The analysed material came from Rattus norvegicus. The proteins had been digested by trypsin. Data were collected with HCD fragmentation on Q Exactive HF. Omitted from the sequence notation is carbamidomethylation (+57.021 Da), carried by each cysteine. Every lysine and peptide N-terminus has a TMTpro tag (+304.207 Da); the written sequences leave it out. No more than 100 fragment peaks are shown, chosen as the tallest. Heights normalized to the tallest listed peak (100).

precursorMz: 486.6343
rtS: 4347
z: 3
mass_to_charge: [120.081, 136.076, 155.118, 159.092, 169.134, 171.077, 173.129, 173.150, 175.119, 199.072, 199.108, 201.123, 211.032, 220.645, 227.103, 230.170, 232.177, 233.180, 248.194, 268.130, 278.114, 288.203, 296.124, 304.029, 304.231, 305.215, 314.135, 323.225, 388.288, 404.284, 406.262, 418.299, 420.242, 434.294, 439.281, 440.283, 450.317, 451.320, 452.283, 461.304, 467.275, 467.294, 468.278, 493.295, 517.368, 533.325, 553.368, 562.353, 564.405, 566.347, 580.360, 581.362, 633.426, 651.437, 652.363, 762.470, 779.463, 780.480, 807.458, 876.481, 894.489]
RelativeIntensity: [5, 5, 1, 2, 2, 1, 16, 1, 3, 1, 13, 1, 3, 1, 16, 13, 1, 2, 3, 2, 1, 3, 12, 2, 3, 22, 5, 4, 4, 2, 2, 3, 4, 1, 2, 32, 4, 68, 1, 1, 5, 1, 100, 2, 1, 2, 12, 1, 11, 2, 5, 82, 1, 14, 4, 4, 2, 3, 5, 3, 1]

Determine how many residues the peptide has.
It contains 7 residues.

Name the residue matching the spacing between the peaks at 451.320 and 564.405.
For a gap of 113.085, the match is leucine or isoleucine (L/I), with residue mass 113.084.

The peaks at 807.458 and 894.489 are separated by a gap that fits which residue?
The two peaks differ by 87.031; this matches serine (S), residue mass 87.032.

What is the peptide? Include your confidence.
YLPESLK
Certainty: firm

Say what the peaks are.
Imm-Y = 136.076, int. SL-CO = 173.129, int. PE-CO = 199.108, int. SL = 201.123, int. PE = 227.103, int. PES-H2O = 296.124, intact tag = 305.215, int. PES = 314.135, y1-NH3 = 434.294, a1 = 440.283, y1 = 451.320, b1 = 468.278, a2 = 553.368, y2 = 564.405, b2 = 581.362, y3-H2O = 633.426, y3 = 651.437, y4-H2O = 762.470, a4 = 779.463, y4 = 780.480, b4 = 807.458, b5-H2O = 876.481, b5 = 894.489

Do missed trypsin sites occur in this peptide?
The peptide contains none.

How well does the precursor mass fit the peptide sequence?
The mass error is +1.7 ppm, as the calculated m/z is 486.6335.

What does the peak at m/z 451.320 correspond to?
It is y1 at m/z 451.320: the last residue (K), charge 1+.

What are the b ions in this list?
b1, b2, b4 and b5.